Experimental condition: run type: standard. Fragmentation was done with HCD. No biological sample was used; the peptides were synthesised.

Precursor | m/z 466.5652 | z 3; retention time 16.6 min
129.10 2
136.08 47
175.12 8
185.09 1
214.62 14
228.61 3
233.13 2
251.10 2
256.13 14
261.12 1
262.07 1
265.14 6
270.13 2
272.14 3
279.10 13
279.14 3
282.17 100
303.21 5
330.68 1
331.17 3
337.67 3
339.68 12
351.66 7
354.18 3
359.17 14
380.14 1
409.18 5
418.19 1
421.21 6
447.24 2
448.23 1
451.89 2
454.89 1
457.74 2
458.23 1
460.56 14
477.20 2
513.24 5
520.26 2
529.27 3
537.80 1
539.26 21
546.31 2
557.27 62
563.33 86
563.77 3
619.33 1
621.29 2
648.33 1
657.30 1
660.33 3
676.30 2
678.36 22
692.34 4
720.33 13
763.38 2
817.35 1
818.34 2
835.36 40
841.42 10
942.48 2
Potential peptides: {"RDSPTYDPYKR": "firm"}
Modifications: none
Explained intensity: 88%
Cleavages seen: 9 of 10
Peak annotations: y1 at 175.12 | y2 at 303.21 | y4 at 563.33 | y4(2+) at 282.17 | y5 at 678.36 | y5(2+) at 339.68 | y6 at 841.42 | y6(2+) at 421.21 | y8(2+) at 520.26 | y10(2+) at 621.29 | b2 at 272.14 | b3 at 359.17 | b4(2+) at 228.61 | b5 at 557.27 | b5(2+) at 279.14 | b6 at 720.33 | b7 at 835.36 | b7(2+) at 418.19 | y4-NH3 at 546.31 | y5-H2O(2+) at 330.68 | b5-H2O at 539.26 | b5-H2O(2+) at 270.13 | b6-H2O(2+) at 351.66 | b7-H2O at 817.35 | b7-NH3 at 818.34 | b7-H2O(2+) at 409.18 | a3 at 331.17 | a5 at 529.27 | a6 at 692.34 | prec-H2O(3+) at 460.56 | internal SP at 185.09 | internal PY-CO at 233.13 | internal YD-CO at 251.10 | internal PY at 261.12 | internal YD at 279.10 | internal TYD at 380.14 | internal PTYD at 477.20 | imm Y at 136.08